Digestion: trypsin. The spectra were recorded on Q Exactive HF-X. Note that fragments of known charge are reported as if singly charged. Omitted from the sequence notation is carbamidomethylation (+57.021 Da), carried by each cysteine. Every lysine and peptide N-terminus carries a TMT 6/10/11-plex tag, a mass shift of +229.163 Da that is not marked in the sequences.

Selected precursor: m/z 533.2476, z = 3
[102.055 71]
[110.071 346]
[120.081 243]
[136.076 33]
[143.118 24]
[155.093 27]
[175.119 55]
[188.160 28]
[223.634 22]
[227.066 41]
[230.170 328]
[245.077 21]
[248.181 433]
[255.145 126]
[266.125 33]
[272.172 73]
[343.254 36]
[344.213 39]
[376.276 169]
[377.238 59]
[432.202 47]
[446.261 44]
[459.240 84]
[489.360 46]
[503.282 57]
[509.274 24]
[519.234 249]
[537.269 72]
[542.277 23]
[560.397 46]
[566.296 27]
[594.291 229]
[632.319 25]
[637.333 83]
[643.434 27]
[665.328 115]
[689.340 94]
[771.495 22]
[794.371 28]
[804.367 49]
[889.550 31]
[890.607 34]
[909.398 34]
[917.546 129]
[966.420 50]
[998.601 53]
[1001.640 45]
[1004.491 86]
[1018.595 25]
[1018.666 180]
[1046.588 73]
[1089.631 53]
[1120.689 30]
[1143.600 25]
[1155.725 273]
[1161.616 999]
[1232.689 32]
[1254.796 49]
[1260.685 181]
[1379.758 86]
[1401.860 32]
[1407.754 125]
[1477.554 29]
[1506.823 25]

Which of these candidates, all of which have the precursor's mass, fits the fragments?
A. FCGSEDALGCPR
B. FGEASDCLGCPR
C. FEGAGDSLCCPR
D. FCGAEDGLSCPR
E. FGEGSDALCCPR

D

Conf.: 99%
Marked peaks: 175.119 [y1+ +R], 272.172 [y2+ +P], 432.202 [y3+ +C], 519.234 [y4+ +S], 632.319 [y5+ +L], 689.340 [y6+ +G], 804.367 [y7+ +D], 377.238 [b1+ +F], 537.269 [b2+ +C], 594.291 [b3+ +G], 665.328 [b4+ +A], 794.371 [b5+ +E], 909.398 [b6+ +D], 966.420 [b7+ +G], 255.145 [y2-NH3+], 509.274 [a2+], 566.296 [a3+], 637.333 [a4+], 102.055 [imm. E], 120.081 [imm. F], 230.170 [intact tag]